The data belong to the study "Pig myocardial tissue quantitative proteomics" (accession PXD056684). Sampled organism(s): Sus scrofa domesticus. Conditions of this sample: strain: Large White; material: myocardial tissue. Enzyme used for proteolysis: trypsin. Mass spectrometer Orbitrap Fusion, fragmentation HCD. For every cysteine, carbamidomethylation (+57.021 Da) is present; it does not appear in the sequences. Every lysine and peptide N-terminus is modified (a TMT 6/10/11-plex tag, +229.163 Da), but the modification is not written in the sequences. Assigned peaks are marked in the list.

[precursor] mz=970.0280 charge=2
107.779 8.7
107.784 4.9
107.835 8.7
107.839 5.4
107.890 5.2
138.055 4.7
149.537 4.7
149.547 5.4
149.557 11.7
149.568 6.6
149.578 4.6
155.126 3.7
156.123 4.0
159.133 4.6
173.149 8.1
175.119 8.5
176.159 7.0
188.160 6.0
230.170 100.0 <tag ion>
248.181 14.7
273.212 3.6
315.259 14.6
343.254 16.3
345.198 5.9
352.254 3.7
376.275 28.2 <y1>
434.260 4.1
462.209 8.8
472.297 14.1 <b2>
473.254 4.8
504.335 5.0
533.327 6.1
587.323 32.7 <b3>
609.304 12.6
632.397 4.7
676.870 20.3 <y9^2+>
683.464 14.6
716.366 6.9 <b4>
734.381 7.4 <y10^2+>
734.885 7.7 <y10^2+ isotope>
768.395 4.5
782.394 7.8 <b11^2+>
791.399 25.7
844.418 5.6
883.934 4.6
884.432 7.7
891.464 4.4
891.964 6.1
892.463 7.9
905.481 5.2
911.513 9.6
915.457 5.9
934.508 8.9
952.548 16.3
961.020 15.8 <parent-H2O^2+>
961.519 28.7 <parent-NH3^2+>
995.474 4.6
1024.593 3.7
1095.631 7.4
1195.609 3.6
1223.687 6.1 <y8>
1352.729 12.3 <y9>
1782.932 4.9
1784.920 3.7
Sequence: EIDEYITQARDK
Estimated confidence: probable
Mods: only the fixed ones
Precursor mass error: -2.6 ppm
Matched intensity: 44%
Observed mass: 1938.041 Da
Residues whose order the peaks leave open: E1-I2, Y5-D11